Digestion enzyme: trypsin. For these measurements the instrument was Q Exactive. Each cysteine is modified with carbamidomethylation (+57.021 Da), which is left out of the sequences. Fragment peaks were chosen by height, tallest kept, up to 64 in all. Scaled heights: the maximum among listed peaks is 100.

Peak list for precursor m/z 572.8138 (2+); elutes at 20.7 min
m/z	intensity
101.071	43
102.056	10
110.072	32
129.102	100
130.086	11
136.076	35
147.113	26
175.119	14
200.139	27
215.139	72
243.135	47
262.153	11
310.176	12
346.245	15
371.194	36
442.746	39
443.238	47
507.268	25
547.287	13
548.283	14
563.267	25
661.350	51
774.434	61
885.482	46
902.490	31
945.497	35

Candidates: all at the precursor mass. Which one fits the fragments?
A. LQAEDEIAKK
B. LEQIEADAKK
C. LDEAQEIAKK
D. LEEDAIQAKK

Final answer: B, LEQIEADAKK.

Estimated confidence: confident
Fragment annotation: 147.113 -> y1, 346.245 -> y3, 661.350 -> y6, 774.434 -> y7, 902.490 -> y8, 243.135 -> b2, 371.194 -> b3, 129.102 -> y1-H2O, 130.086 -> y1-NH3, 885.482 -> y8-NH3, 442.746 -> y8-H2O 2+, 443.238 -> y8-NH3 2+, 507.268 -> y9-H2O 2+, 215.139 -> a2, 200.139 -> int AK, 101.071 -> imm Q, 102.056 -> imm E